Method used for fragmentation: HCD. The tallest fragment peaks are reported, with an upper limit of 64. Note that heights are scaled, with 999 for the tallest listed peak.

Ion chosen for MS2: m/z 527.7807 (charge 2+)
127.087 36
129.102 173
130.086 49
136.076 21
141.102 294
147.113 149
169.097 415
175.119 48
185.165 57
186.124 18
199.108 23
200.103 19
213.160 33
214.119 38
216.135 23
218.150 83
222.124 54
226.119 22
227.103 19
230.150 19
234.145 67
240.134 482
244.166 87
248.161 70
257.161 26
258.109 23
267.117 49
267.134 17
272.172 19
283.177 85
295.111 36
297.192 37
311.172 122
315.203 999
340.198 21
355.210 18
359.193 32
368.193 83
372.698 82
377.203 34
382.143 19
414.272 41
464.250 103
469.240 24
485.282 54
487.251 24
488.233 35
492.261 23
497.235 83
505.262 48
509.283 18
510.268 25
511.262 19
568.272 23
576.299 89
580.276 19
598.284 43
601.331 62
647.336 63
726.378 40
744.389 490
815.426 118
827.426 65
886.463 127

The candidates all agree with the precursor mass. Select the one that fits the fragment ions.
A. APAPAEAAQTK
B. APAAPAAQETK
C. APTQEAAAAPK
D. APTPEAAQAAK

(B)
Series b and y, matched ions: 8 for A, 14 for B, 7 for C and 5 for D.

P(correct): 99%
Fragment annotation: 147.113 -> y1, 248.161 -> y2, 377.203 -> y3, 505.262 -> y4, 576.299 -> y5, 647.336 -> y6, 744.389 -> y7, 372.698 -> y7^2+, 815.426 -> y8, 886.463 -> y9, 492.261 -> y10^2+, 169.097 -> b2, 240.134 -> b3, 311.172 -> b4, 129.102 -> y1-H2O, 130.086 -> y1-NH3, 230.150 -> y2-H2O, 359.193 -> y3-H2O, 487.251 -> y4-H2O, 488.233 -> y4-NH3, 726.378 -> y7-H2O, 222.124 -> b3-H2O, 141.102 -> a2, 283.177 -> a4, 200.103 -> int AQ, 258.109 -> int QE, 368.193 -> int PAAQ, 497.235 -> int PAAQE, 598.284 -> int PAAQET